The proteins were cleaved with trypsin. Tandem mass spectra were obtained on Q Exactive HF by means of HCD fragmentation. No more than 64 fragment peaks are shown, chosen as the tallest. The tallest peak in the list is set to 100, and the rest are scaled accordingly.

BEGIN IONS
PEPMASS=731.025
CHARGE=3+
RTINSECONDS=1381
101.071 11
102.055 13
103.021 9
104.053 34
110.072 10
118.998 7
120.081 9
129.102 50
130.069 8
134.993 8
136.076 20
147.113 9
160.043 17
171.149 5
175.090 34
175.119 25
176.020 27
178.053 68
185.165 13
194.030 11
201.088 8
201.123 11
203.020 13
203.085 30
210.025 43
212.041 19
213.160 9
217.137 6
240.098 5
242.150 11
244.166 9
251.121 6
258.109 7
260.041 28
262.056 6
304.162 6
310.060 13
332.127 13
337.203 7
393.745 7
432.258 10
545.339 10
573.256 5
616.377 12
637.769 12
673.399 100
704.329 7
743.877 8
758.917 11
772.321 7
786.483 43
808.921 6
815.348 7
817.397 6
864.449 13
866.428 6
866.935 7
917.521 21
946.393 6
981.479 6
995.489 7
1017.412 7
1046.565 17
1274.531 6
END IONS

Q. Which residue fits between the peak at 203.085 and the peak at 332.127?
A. The gap amounts to 129.042; the matching residue is glutamate (E) at residue mass 129.043.

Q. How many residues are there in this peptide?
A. Residue count: 19.

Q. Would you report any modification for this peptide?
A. Negative.

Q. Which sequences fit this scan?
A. MAEQDNKEAQEMIGALKER
Confidence: 99%

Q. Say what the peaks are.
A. 101.071 Imm-Q | 102.055 Imm-E | 104.053 Imm-M | 175.090 a(2) | 175.119 y(1) | 201.088 int. AE | 203.085 b(2) | 240.098 int. EQ-H2O | 242.150 int. IGA | 258.109 int. EQ | 304.162 y(2) | 332.127 b(3) | 337.203 y(6)^2 | 393.745 y(7)^2 | 432.258 y(3) | 545.339 y(4) | 616.377 y(5) | 637.769 b(11)^2 | 673.399 y(6) | 786.483 y(7) | 808.921 y(14)^2 | 815.348 b(15)-NH3^2 | 917.521 y(8) | 946.393 b(8) | 1046.565 y(9) | 1274.531 b(11)

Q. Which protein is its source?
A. Cytospin-A (Specc1l, Q2KN98), residues 523 to 541.